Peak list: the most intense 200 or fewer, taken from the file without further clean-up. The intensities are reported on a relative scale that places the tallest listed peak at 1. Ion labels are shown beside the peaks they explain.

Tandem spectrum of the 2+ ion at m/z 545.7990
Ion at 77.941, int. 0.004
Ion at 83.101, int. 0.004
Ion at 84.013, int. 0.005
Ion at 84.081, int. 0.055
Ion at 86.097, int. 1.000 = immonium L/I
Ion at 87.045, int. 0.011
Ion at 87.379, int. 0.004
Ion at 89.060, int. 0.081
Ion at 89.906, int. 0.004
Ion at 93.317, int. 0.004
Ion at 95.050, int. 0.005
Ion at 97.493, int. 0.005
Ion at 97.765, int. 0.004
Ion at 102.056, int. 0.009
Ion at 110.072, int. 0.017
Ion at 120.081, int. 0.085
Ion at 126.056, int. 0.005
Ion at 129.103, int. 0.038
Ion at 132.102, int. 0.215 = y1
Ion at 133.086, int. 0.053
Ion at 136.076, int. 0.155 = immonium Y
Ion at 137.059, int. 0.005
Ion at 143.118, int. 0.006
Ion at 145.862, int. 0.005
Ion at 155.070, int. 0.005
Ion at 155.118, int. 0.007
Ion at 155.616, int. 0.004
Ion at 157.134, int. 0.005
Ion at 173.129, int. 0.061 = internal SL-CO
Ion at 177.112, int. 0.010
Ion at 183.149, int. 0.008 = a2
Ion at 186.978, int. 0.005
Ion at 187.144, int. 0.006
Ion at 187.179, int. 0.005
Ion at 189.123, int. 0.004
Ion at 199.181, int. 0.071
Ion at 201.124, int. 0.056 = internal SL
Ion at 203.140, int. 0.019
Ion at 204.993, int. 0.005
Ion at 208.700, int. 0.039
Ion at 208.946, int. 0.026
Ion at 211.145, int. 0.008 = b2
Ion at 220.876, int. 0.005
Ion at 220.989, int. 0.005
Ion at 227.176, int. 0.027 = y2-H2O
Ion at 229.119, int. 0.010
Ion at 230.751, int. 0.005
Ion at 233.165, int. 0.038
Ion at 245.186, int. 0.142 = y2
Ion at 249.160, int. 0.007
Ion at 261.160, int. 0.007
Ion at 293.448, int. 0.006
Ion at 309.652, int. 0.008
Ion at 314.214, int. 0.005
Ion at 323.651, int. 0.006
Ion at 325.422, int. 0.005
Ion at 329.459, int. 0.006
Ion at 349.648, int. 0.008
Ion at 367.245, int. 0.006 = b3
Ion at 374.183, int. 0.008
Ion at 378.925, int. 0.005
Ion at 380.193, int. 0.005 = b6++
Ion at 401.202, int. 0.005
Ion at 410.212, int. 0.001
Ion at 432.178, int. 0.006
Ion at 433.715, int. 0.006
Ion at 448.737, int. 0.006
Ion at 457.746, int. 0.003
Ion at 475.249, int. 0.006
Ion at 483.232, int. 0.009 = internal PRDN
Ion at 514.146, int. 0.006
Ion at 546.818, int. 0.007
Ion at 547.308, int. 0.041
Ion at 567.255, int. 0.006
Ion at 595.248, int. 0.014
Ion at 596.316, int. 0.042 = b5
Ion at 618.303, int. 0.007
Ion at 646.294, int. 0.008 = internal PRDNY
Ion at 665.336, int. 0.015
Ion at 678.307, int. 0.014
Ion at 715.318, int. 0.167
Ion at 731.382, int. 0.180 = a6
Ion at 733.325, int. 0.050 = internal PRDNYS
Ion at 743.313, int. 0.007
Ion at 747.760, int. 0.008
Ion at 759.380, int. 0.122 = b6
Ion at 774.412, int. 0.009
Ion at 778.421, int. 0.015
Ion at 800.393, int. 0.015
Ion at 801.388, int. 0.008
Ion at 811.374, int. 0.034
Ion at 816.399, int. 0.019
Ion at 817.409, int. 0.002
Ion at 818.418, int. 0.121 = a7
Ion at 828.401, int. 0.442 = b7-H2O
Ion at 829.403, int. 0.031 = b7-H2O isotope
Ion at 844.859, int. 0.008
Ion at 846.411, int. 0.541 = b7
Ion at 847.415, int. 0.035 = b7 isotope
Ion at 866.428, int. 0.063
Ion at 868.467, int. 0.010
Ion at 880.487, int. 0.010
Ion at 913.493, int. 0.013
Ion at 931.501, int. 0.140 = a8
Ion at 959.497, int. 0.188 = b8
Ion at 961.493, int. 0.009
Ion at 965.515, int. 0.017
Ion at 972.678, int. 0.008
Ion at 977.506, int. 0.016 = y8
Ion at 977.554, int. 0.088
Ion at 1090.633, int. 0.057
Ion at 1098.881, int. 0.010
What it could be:
1. LPRDNYSLL | secure
Modified residues: none
Chemical formula: C49H79N13O15
Calculated mass: 1089.5819 Da
Mass error: +1.5 ppm
Organism: Homo sapiens
Neutral mass: 1089.583 Da

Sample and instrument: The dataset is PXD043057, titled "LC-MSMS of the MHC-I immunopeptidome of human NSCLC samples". Biological source: Homo sapiens. Experimental condition: material: lung tumor tissue; clinical group: non-small cell lung carcinoma; extract: MHC class I immunoprecipitation (W6/32), eluted peptides. Enzyme field: none; sample not digested. Analysis was carried out on orbitrap.